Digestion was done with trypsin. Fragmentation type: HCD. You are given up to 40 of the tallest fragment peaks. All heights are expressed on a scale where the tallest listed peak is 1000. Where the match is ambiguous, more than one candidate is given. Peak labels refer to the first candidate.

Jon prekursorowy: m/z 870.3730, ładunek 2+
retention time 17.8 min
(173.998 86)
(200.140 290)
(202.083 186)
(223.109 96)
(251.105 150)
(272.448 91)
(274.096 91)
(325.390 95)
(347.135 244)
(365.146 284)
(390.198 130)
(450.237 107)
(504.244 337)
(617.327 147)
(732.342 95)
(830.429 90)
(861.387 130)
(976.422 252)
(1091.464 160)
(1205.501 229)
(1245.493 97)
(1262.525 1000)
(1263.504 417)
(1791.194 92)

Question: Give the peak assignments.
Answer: 390.198 y3, 504.244 y4, 617.327 y5, 732.342 y6, 861.387 y7, 976.422 y8, 1091.464 y9, 1205.501 y10, 1262.525 y11, 251.105 b2, 365.146 b3, 1245.493 y11-NH3, 347.135 b3-H2O, 223.109 a2, 202.083 int. SN

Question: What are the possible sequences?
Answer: YSNIGNDDEDINNEK (prob. 99%)

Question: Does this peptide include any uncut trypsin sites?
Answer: No, none.

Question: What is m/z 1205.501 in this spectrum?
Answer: Ion y10 is the peak at m/z 1205.501: the last 10 residues (NDDEDINNEK), charge 1+.

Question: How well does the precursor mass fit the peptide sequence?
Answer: The error is +1.9 ppm relative to the theoretical m/z of 870.3714.

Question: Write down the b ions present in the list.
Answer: b2 and b3.